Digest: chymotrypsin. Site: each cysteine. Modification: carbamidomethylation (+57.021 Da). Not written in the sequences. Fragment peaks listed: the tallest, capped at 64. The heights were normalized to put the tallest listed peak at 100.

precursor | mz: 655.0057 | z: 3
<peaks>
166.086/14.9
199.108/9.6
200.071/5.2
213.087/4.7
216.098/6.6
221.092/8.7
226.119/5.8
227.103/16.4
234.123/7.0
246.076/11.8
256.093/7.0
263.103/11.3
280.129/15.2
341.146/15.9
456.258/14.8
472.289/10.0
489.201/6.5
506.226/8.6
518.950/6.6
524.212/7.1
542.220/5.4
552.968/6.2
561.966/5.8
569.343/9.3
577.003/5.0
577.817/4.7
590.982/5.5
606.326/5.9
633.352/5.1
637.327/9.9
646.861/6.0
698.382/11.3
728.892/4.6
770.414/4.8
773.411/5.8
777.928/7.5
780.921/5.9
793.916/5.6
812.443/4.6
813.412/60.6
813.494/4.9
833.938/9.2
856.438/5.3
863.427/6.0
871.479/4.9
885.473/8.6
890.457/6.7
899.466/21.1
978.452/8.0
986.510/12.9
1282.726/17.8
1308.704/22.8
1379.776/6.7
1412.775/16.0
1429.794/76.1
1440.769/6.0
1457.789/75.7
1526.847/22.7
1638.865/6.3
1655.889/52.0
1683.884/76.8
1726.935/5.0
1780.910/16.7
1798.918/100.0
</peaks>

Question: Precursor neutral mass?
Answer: A neutral mass of 1961.995 Da follows from (m/z − 1.00728) × 3.

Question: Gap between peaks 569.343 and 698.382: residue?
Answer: A difference of 129.039 is observed; it matches glutamate (E), residue mass 129.043.

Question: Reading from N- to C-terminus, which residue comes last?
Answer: F (phenylalanine).

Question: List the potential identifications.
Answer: RLGELEDGKRGVFPENF
Chance of being right: 99%

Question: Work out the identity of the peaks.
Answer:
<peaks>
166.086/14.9 y1
199.108/9.6 int. PE-CO
200.071/5.2 none
213.087/4.7 none
216.098/6.6 none
221.092/8.7 none
226.119/5.8 none
227.103/16.4 int. PE
234.123/7.0 none
246.076/11.8 none
256.093/7.0 none
263.103/11.3 y2-NH3
280.129/15.2 y2
341.146/15.9 int. PEN
456.258/14.8 b4
472.289/10.0 none
489.201/6.5 y4-NH3
506.226/8.6 y4
518.950/6.6 none
524.212/7.1 none
542.220/5.4 none
552.968/6.2 none
561.966/5.8 none
569.343/9.3 b5
577.003/5.0 none
577.817/4.7 b10^2+
590.982/5.5 none
606.326/5.9 b11^2+
633.352/5.1 none
637.327/9.9 none
646.861/6.0 b12-H2O^2+
698.382/11.3 b6
728.892/4.6 none
770.414/4.8 none
773.411/5.8 none
777.928/7.5 b14^2+
780.921/5.9 none
793.916/5.6 none
812.443/4.6 none
813.412/60.6 b7
813.494/4.9 none
833.938/9.2 b15-NH3^2+
856.438/5.3 none
863.427/6.0 none
871.479/4.9 none
885.473/8.6 none
890.457/6.7 b16-H2O^2+
899.466/21.1 b16^2+
978.452/8.0 none
986.510/12.9 none
1282.726/17.8 none
1308.704/22.8 none
1379.776/6.7 none
1412.775/16.0 none
1429.794/76.1 a13
1440.769/6.0 b13-NH3
1457.789/75.7 b13
1526.847/22.7 none
1638.865/6.3 none
1655.889/52.0 a15
1683.884/76.8 b15
1726.935/5.0 none
1780.910/16.7 b16-NH3
1798.918/100.0 none
</peaks>

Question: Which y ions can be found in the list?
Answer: y1, y2 and y4.

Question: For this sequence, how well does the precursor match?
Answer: Referenced to the computed m/z of 655.0059, the error is -0.3 ppm.

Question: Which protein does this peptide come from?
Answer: Amphiphysin (amph-1, Q21004), residues 441 to 457.